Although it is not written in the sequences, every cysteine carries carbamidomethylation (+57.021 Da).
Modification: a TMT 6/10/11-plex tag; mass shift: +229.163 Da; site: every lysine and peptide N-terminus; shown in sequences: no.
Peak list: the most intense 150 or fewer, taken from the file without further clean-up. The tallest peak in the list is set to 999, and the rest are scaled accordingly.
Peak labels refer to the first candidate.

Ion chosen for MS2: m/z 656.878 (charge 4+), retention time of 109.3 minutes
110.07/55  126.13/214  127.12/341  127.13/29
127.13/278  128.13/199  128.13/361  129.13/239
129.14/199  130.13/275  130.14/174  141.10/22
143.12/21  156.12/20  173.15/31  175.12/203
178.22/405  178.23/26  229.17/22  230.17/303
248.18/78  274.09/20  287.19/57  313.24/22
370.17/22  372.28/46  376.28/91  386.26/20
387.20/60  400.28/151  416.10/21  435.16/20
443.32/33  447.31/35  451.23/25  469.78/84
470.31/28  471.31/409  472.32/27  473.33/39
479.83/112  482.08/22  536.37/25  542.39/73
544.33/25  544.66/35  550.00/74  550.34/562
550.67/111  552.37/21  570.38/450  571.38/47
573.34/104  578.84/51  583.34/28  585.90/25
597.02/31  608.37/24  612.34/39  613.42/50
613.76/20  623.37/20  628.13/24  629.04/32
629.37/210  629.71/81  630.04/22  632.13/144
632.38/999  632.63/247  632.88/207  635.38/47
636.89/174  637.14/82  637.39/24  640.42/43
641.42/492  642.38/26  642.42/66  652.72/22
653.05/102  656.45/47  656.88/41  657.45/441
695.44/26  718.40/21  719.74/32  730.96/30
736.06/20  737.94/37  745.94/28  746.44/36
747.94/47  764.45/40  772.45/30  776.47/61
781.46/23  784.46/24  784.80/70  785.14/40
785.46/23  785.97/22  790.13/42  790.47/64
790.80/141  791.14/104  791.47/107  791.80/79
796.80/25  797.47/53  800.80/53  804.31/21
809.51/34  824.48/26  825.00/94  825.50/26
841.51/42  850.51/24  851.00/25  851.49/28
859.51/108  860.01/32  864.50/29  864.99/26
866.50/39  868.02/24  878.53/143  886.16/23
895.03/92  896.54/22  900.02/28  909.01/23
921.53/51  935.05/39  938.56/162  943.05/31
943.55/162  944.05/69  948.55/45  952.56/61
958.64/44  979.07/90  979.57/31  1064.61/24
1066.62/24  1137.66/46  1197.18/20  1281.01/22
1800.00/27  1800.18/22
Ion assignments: {"175.12": "y_1", "387.20": "y_3", "841.51": "y_5", "938.56": "y_6", "469.78": "y_6²⁺", "1066.62": "y_7", "1137.66": "y_8", "776.47": "y_10²⁺", "825.00": "y_11²⁺", "550.34": "y_11³⁺", "287.19": "b_1", "400.28": "b_2", "471.31": "b_3", "570.38": "b_4", "641.42": "b_5", "809.51": "b_7", "370.17": "y_3-NH3", "824.48": "y_5-NH3", "921.53": "y_6-NH3", "859.51": "y_12-H3PO4²⁺", "895.03": "y_13-H3PO4²⁺", "943.55": "y_14-H3PO4²⁺", "979.07": "y_15-H3PO4²⁺", "552.37": "b_4-H2O", "878.53": "b_8-H3PO4", "695.44": "b_11-H3PO4²⁺", "730.96": "b_12-H3PO4²⁺", "372.28": "a_2", "443.32": "a_3", "542.39": "a_4", "613.42": "a_5", "632.38": "parent-H3PO4⁴⁺", "764.45": "internal-PPKPD", "230.17": "cleaved tag", "126.13": "tag reporter", "127.12": "tag reporter", "127.13": "tag reporter", "127.13": "tag reporter", "128.13": "tag reporter", "128.13": "tag reporter", "129.13": "tag reporter", "129.14": "tag reporter", "130.13": "tag reporter", "130.14": "tag reporter", "472.32": "b_3 iso1", "550.67": "y_11³⁺ iso1", "571.38": "b_4 iso1", "632.63": "parent-H3PO4⁴⁺ iso1", "632.88": "parent-H3PO4⁴⁺ iso2", "642.42": "b_5 iso1", "825.50": "y_11²⁺ iso1", "860.01": "y_12-H3PO4²⁺ iso1", "944.05": "y_14-H3PO4²⁺ iso1", "979.57": "y_15-H3PO4²⁺ iso1"}
Candidates:
1. GLAVAPAS(ph)PGKAQPPKPDR: 0.99
Chemical formula: C106[13C]12H198N28[15N]3O33P | Backbone bonds with an ion: 14 of 18 | Source protein: NHS-like protein 3 (Nhsl3, A2A7S8) | Residues: 536-554

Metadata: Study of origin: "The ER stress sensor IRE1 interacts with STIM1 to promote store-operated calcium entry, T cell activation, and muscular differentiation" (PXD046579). The sample was taken from Mus musculus. Digest: trypsin. Recorded with HCD fragmentation (instrument: Orbitrap Fusion Lumos).